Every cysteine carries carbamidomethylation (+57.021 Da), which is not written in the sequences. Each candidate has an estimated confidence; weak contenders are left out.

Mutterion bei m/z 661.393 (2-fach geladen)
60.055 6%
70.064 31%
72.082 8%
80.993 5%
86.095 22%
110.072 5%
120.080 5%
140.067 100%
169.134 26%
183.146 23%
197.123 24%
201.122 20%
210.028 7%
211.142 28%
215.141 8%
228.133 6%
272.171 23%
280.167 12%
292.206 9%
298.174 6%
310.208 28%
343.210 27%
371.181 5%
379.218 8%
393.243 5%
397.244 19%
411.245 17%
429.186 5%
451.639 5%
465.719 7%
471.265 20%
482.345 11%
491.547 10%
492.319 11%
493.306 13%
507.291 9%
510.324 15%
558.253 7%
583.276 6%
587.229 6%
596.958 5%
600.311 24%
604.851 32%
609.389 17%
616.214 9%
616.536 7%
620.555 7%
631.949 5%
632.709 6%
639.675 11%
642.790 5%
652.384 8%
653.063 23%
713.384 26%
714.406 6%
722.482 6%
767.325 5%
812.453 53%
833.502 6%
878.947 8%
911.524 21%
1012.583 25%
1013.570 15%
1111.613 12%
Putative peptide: IPVTVVIEQAPR
ID confidence: 0.99
Could also be: none
Molecular formula: C60H104N16O17
Share of listed intensity explained: 54%
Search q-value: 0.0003
Peaks accounted for: [(272.171, "y2"), (343.210, "y3"), (471.265, "y4"), (600.311, "y5"), (713.384, "y6"), (812.453, "y7"), (911.524, "y8"), (1012.583, "y9"), (604.851, "y11(2+)"), (211.142, "b2"), (310.208, "b3"), (510.324, "b5"), (609.389, "b6"), (722.482, "b7"), (583.276, "y5-NH3"), (292.206, "b3-H2O"), (393.243, "b4-H2O"), (492.319, "b5-H2O"), (833.502, "b8-H2O"), (183.146, "a2"), (652.384, "p-H2O(2+)"), (201.122, "int. VT"), (298.174, "int. PVT"), (397.244, "int. PVTV"), (70.064, "immonium P"), (72.082, "immonium V"), (86.095, "immonium L/I")]

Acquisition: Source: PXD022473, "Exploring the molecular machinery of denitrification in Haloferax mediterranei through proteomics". Sample species: Haloferax mediterranei ATCC 33500. Experimental condition: strain: R-4 (ATCC 33500); material: membrane fraction (detergent micelles); genotype: wild type; treatment: anaerobic with 50 mM nitrate (denitrifying); time: 6 days anaerobic incubation; medium: 20% salt water with 0.5% yeast extract; extract: Triton X-100 solubilised membrane proteins; method: reversed-phase peptide LC, positive ESI QTOF, Auto MS/MS. The protease used was trypsin. Frag. method: CID.